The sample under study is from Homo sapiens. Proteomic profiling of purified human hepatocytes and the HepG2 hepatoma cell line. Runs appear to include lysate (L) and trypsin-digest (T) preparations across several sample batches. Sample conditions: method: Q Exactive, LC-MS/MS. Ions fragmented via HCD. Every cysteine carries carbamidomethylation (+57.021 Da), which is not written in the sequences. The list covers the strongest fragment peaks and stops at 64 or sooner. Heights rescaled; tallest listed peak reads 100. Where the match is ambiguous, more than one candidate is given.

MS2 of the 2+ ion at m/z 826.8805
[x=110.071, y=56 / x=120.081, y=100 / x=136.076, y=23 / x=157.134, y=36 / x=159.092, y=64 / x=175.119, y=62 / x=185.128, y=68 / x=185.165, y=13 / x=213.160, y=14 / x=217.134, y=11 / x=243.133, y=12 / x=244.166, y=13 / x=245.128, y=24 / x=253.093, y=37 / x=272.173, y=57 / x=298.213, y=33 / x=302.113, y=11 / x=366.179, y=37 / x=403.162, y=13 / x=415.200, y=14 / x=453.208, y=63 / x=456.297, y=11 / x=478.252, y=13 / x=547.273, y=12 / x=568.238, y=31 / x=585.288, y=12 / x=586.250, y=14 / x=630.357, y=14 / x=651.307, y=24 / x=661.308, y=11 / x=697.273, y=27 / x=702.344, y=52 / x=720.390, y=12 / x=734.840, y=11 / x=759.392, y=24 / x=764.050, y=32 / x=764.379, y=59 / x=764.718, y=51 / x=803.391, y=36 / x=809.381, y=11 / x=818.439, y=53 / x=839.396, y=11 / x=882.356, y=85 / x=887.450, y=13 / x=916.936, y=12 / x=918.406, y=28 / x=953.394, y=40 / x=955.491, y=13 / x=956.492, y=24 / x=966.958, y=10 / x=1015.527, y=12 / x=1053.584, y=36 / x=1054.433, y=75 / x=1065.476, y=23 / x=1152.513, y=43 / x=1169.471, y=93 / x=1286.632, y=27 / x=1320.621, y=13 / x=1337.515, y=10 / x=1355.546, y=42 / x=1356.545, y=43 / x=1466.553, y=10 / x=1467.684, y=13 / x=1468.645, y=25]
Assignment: LALWDTAGQEDYDR
Conf.: almost certain, 99%
Mods: none
Share of listed intensity explained: 44%
Bond coverage: 10 of 13
Precursor neutral mass: 1651.746 Da
Assignments: 1169.471 -> y10 | 882.356 -> y7 | 1054.433 -> y9 | 185.128 -> b2 | 159.092 -> imm W | 453.208 -> y3 | 175.119 -> y1 | 1356.545 -> y11 iso1 | 1355.546 -> y11 | 953.394 -> y8 | 157.134 -> a2 | 298.213 -> b3 | 568.238 -> y4 | 697.273 -> y5 | 1468.645 -> y12 | 956.492 -> b9 | 136.076 -> imm Y | 415.200 -> int(LWD) | 403.162 -> int(WDT) | 302.113 -> int(WD)